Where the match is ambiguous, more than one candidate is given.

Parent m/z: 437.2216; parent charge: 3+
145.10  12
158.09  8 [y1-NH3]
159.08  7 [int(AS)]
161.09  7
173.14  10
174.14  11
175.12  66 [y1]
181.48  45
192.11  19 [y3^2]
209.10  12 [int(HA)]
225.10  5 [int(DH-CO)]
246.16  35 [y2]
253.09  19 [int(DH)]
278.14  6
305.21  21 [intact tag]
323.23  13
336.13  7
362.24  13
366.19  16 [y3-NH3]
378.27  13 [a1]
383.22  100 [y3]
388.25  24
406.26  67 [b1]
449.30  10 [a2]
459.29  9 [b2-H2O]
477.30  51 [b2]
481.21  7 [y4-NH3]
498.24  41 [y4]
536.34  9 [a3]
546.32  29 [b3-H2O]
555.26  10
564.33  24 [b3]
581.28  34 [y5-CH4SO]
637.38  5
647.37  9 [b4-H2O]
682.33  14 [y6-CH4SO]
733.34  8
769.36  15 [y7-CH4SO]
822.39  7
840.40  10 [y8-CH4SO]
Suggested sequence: [TMTpro]-TASTM[Oxidation]DHAR
Assignment confidence: 99%
Modifications: a TMTpro tag on the N-terminus and oxidation on M5
Chemical formula: C46[13C]7H89N15[15N]2O19S
Monoisotopic mass: 1308.6417 Da
Precursor error: +1.0 ppm
Explained intensity: 78%
Backbone bonds with an ion: 7 of 8
Specificity: one end was not made by the enzyme
Order not fixed by the main ion series: T4-M5

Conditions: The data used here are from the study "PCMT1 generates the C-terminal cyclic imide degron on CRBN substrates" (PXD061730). Species in the dataset: Homo sapiens and Mus musculus. The study tests whether the enzyme PCMT1 forms the C-terminal cyclic imide degron recognised by cereblon (CRBN), and how PCMT1 and CRBN regulate substrates such as GLUL and PPA1. The deposited runs are high-pH fractions of one TMT-multiplexed proteome of hippocampus from wild-type and Crbn knockout mice, with 4 mice per genotype. Experimental condition: run type: fraction series; material: hippocampus; tmt channels: wild type and Crbn knockout mice (4 each); fraction: 7. The protease used was trypsin. MS instrument: Orbitrap Eclipse | fragmentation: HCD.